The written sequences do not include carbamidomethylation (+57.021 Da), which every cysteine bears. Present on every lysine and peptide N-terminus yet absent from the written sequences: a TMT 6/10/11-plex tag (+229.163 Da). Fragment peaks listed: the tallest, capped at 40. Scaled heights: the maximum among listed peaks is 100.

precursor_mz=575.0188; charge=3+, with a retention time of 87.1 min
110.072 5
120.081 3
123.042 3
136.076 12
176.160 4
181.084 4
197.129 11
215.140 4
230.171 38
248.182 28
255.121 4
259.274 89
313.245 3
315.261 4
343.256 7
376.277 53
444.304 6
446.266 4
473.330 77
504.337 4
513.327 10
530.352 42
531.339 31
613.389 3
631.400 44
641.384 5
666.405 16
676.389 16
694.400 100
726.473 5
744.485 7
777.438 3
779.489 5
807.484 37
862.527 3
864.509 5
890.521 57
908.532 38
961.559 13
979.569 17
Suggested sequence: LTSYITALTGPK (99%)
Formula: C74[13C]8H137N15[15N]2O22 | Monoisotopic mass: 1722.0333 Da | Cleavages seen: 11 of 11 | From protein: Lactate utilization protein B (lutB, O07021) | Location: 268-279 | Precursor neutral mass: 1722.035 Da | Order not shown by the fragments: none
Interpreted peaks:
- 376.277: y1
- 473.330: y2
- 530.352: y3
- 631.400: y4
- 744.485: y5
- 343.256: b1
- 444.304: b2
- 531.339: b3
- 694.400: b4
- 807.484: b5
- 908.532: b6
- 979.569: b7
- 613.389: y4-H2O
- 726.473: y5-H2O
- 513.327: b3-H2O
- 676.389: b4-H2O
- 890.521: b6-H2O
- 961.559: b7-H2O
- 315.261: a1
- 666.405: a4
- 779.489: a5
- 197.129: int IT-H2O
- 215.140: int IT
- 136.076: Y immonium
- 230.171: whole tag

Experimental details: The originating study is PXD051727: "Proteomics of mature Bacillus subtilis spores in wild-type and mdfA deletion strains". Organism: Bacillus subtilis PY79. Experimental condition: strain: PY79; material: mature spores; extract: high pH reversed-phase peptide fraction; fraction: 8. The proteins were cleaved with trypsin. Acquisition was done on Orbitrap Fusion.